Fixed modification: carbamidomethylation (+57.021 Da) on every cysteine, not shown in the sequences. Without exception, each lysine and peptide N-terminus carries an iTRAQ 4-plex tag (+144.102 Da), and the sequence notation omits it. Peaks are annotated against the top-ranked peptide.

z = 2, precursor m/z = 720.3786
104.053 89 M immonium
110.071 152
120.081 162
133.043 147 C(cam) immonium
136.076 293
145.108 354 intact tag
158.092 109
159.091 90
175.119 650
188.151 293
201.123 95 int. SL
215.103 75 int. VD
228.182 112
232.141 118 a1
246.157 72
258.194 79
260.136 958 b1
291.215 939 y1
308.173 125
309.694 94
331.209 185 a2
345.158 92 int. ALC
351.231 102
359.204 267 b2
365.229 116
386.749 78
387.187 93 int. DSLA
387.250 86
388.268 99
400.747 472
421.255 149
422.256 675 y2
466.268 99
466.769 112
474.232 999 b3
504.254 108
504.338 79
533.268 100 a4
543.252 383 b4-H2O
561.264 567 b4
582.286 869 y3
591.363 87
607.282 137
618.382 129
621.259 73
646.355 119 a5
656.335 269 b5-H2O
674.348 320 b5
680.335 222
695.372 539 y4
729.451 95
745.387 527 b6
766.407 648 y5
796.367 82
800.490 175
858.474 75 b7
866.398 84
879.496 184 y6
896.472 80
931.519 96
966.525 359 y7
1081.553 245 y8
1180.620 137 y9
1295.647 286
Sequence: DVDSLALCMK, 99%
Monoisotopic mass: 1438.7404 Da
Explained intensity: 66%
Backbone bonds with an ion: 9 of 9
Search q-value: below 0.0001
Taxon: Mus musculus
Precursor neutral mass: 1438.743 Da

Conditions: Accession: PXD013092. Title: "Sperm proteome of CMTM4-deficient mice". In terms of species, the sample is from Mus musculus. Enzyme used for proteolysis: trypsin. The spectra were recorded on Q Exactive.